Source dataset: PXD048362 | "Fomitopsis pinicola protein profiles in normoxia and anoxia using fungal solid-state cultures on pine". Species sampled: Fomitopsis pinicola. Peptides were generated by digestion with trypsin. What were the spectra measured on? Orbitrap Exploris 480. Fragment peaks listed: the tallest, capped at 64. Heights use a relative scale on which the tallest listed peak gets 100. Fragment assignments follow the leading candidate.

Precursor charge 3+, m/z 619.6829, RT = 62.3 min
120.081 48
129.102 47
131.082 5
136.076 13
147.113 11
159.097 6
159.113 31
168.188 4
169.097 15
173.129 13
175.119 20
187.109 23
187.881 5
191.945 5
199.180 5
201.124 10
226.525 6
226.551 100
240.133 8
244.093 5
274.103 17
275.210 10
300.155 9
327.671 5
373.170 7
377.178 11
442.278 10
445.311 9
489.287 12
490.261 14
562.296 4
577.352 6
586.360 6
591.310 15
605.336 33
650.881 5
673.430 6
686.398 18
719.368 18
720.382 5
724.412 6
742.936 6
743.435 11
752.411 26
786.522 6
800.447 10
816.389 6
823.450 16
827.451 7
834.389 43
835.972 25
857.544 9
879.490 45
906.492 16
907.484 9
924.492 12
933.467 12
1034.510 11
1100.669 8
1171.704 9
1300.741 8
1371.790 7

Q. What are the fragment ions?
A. y1-H2O (129.102), y1 (147.113), a2 (159.113), b2-H2O (169.097), b2 (187.109), b3-H2O (240.133), internal SAD (274.103), y2 (275.210), internal ADI (300.155), b4 (373.170), y4 (445.311), y11-H2O++ (577.352), y11++ (586.360), y12++ (650.881), y6 (673.430), y13++ (686.398), y14++ (742.936), y14++ M+1 (743.435), y7 (786.522), y15++ (800.447), y16-NH3++ (827.451), y16++ (835.972), y8 (857.544), y17++ (879.490), y10 (1100.669), y11 (1171.704), y12 (1300.741), y13 (1371.790)

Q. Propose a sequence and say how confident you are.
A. VSADIAEADKAILDGLKK
Estimated confidence: 99%
Next best: none

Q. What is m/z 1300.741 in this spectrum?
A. The peak at m/z 1300.741 belongs to y12, i.e. the last 12 residues (EADKAILDGLKK), charge 1+.

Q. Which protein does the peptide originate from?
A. FAD/NAD-binding domain-containing protein (FOMPIDRAFT_143501, S8F254, Fomitopsis schrenkii), residues 469 to 486.

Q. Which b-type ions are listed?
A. b2 and b4.

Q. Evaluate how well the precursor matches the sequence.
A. The expected m/z is 619.6824, making the error +0.7 ppm.